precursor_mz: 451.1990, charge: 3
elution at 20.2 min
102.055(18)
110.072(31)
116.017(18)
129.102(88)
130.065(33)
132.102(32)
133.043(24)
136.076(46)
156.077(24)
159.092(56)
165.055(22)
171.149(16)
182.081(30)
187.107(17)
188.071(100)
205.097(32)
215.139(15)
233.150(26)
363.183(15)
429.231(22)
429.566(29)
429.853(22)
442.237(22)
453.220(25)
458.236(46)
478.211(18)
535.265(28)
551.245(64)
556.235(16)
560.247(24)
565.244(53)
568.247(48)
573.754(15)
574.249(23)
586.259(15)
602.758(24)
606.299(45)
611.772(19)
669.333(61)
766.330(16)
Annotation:
* 205.097 = y1 +W
* 535.265 = y4 +RSS
* 606.299 = y5 +A
* 766.330 = y6 +C[Carbamidomethyl]
* 611.772 = y11 2+
* 586.259 = b6
* 574.249 = b11 2+
* 453.220 = b5-H2O
* 568.247 = b6-H2O
* 478.211 = b9-H2O 2+
* 565.244 = b11-H2O 2+
* 102.055 = a1
* 133.043 = imm. C(cam)
* 159.092 = imm. W
Ranked matches:
- EGRAGDC[Carbamidomethyl]ARSSW (0.90)
PTMs: carbamidomethylation on C7; Elemental formula: C53H82N20O20S; Theoretical neutral mass: 1350.5735 Da; Precursor error: +1.2 ppm; Bond coverage: 5 of 11; Taxon: Homo sapiens

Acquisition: The specimen is from Homo sapiens. Recorded for this sample: material: prefrontal cortex, sarkosyl-insoluble filament extract; clinical group: FTLD-TDP type C; extract: sarkosyl-insoluble, chymotrypsin digest; fraction: 1. Digestion was done with chymotrypsin. Instrument: Q Exactive Plus (fragmentation by HCD).